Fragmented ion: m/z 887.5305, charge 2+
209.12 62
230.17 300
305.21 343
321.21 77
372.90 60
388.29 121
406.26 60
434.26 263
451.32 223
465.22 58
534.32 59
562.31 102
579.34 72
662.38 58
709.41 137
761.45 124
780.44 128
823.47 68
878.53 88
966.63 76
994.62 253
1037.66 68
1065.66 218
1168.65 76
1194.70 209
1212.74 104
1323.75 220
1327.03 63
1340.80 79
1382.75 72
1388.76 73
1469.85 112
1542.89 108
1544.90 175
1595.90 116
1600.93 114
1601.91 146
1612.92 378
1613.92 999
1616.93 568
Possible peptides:
  [+304.2071]-EQK[+304.2071]AEEK[+304.2071] | very high, 99%
Elemental formula: C59[13C]21H135N13[15N]6O24; Theoretical neutral mass: 1773.0454 Da; Error: +0.6 ppm; Share of listed intensity explained: 42%; Cleavages seen: 6 of 6; Taxon: Mus musculus; Neutral mass: 1773.046 Da; Order not fixed by the main ion series: none
Identified fragments: 451.32 (y1), 709.41 (y3), 780.44 (y4), 1212.74 (y5), 1340.80 (y6), 434.26 (b1), 562.31 (b2), 994.62 (b3), 1065.66 (b4), 1194.70 (b5), 1323.75 (b6), 662.38 (b6++), 406.26 (a1), 534.32 (a2), 966.63 (a3), 1037.66 (a4), 878.53 (p-H2O++), 761.45 (int QK[+304.2071]AE), 305.21 (whole tag)

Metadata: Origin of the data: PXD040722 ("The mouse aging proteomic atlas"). The sample was sourced from Mus musculus. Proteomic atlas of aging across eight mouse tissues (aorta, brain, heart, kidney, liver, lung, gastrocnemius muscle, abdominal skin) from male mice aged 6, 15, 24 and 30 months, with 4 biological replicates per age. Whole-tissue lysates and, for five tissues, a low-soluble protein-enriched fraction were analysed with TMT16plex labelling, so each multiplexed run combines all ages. The sample: strain: C57BL/6J; genotype: wild type; mixed in run: ages 6, 15, 24 and 30 months. The digesting enzyme was trypsin. Analysis was carried out on Orbitrap Fusion Lumos.